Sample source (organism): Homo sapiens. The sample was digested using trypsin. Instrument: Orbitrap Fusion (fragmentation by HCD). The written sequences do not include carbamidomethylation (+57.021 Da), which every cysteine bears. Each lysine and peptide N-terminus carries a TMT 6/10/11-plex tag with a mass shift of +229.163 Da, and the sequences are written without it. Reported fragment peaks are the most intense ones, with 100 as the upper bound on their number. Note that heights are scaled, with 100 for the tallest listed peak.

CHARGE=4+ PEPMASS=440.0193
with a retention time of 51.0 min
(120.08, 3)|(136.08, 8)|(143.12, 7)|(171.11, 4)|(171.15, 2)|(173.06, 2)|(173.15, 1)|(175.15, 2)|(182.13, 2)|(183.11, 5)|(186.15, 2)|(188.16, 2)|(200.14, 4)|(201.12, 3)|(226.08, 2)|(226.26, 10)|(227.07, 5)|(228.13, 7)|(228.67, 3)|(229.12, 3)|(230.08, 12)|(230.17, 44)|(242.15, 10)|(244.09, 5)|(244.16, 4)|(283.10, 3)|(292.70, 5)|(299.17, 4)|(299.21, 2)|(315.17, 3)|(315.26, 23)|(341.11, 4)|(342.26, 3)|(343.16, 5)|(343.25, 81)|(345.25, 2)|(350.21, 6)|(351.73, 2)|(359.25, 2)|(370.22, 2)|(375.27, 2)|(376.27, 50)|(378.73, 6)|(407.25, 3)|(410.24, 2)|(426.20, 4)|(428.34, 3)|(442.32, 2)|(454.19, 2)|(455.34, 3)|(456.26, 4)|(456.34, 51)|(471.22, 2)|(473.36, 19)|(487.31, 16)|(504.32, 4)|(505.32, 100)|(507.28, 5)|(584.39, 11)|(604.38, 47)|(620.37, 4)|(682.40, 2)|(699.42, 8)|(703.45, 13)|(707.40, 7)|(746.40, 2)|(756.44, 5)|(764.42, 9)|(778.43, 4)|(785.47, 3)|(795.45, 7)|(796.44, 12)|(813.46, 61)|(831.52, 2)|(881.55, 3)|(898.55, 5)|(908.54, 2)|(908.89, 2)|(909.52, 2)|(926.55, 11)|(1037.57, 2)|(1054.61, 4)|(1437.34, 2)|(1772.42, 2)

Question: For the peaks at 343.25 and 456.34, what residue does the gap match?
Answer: They sit 113.09 apart, and that matches leucine or isoleucine (L/I) (residue mass 113.08).

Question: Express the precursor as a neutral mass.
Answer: 1756.048 Da, calculated as (m/z − 1.00728) × 4.

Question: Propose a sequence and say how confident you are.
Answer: ILQDGGLQVVEK
Estimated confidence: 0.99
Not ruled out: none

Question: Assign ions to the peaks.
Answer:
internal GL-CO	143.12
internal GL	171.11
internal DG	173.06
internal QV-CO	200.14
internal VE-CO	201.12
internal QV	228.13
internal VE	229.12
internal DGG	230.08
whole tag	230.17
internal LQ	242.15
internal QD	244.09
y2-H2O^2	244.16
internal GLQ	299.17
a1	315.26
internal DGGL	343.16
b1	343.25
y1-NH3	359.25
y1	376.27
a2	428.34
b2	456.34
y2-H2O	487.31
y2	505.32
b3	584.39
y3	604.38
b4-NH3	682.40
b4	699.42
y4	703.45
b5	756.44
a6	785.47
b6-H2O	795.45
b6-NH3	796.44
b6	813.46
a7	898.55
b7-H2O	908.54
b7-NH3	909.52
b7	926.55
b8-NH3	1037.57
b8	1054.61